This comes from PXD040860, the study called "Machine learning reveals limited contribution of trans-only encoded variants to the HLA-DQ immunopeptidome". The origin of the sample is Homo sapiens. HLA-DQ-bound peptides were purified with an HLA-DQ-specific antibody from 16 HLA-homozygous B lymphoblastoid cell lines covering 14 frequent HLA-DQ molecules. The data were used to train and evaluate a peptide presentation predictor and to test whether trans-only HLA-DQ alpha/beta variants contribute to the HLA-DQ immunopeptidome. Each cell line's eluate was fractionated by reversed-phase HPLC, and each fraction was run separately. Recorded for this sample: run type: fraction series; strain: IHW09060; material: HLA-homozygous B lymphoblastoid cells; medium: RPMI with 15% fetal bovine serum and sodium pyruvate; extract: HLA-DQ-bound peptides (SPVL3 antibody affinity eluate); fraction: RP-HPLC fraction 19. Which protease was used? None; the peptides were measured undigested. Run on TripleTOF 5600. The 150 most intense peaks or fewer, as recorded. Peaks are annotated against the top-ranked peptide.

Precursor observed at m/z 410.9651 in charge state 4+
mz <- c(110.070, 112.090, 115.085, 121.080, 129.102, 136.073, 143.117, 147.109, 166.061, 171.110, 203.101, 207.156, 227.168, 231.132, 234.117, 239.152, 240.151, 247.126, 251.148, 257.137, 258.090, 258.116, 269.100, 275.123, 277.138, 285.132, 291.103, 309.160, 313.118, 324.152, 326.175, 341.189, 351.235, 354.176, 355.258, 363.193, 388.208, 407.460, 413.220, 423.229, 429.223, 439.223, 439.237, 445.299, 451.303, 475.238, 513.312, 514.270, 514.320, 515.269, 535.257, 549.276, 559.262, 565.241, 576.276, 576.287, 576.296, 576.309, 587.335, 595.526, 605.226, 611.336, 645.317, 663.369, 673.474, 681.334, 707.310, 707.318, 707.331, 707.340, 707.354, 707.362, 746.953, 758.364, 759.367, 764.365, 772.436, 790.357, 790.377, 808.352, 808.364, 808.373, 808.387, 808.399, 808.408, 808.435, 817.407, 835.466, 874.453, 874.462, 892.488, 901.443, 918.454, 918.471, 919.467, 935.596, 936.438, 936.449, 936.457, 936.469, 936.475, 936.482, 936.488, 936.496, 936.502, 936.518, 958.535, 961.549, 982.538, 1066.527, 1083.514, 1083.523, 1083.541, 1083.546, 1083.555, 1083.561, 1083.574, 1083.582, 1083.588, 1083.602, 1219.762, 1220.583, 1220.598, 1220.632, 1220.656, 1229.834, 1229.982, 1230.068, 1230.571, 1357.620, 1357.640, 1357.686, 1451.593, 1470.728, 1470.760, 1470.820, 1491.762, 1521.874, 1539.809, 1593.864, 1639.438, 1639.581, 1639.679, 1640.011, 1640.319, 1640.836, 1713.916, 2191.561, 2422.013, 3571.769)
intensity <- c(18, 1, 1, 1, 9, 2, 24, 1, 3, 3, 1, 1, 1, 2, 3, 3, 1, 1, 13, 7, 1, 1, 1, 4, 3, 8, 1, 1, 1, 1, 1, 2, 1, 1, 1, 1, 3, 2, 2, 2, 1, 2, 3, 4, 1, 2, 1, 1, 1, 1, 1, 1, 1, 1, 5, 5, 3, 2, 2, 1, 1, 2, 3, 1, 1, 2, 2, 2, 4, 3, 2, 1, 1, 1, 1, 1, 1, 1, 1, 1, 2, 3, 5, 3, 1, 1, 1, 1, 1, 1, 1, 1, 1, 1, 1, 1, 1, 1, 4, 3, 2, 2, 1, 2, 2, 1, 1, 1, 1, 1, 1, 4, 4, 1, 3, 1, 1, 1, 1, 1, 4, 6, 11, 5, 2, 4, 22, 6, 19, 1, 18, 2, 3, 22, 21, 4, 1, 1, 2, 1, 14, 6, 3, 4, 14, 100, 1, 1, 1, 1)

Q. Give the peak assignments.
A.
m/z 439.223: y3
m/z 576.287: y4
m/z 707.331: y5
m/z 354.176: y5(2+)
m/z 808.373: y6
m/z 936.475: y7
m/z 1083.541: y8
m/z 1220.598: y9
m/z 1357.640: y10
m/z 1470.728: y11
m/z 171.110: b2
m/z 559.262: y4-NH3
m/z 790.377: y6-H2O
m/z 918.454: y7-H2O
m/z 919.467: y7-NH3
m/z 1066.527: y8-NH3
m/z 143.117: a2
m/z 1640.836: parent
m/z 388.208: int IHH
m/z 514.270: int HFKT
m/z 110.070: immonium H
m/z 136.073: immonium Y

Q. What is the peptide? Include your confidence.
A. GIIHHFKTMHRYT (confident)

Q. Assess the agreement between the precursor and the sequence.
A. Using the theoretical m/z of 410.9674, one obtains an error of -5.6 ppm.

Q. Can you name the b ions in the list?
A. b2.

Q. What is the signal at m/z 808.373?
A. For m/z 808.373, the assignment is y6: the last 6 residues (TMHRYT), charge 1+.